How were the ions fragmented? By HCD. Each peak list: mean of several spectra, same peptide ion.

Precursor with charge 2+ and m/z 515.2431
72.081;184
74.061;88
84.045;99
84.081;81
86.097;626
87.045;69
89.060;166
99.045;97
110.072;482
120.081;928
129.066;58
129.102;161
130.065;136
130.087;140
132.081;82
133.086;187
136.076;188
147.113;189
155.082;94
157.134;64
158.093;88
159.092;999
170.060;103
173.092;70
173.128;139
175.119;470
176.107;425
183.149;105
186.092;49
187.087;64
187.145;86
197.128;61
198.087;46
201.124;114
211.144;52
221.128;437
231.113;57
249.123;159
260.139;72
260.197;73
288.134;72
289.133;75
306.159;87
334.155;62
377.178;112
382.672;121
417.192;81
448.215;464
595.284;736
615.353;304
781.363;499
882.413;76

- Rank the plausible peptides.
  #1 FTWFASDR | very high

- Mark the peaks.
  175.12 (y1 +R); 377.18 (y3 +SD); 448.22 (y4 +A); 595.28 (y5 +F); 781.36 (y6 +W); 882.41 (y7 +T); 249.12 (b2 +FT); 158.09 (y1-NH3); 382.67 (y6-NH3++); 231.11 (b2-H2O); 417.19 (b3-H2O); 221.13 (a2); 260.14 (int(TW-CO)); 288.13 (int(TW)); 306.16 (int(WF-CO)); 334.16 (int(WF)); 74.06 (imm. T); 120.08 (imm. F); 159.09 (imm. W)

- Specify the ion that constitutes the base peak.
  m/z: 159.092 | Ion: imm. W | Description: the immonium ion of tryptophan

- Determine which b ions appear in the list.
  b2.

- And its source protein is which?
  Uncharacterized protein YddB (yddB, P31827), residues 278 to 285.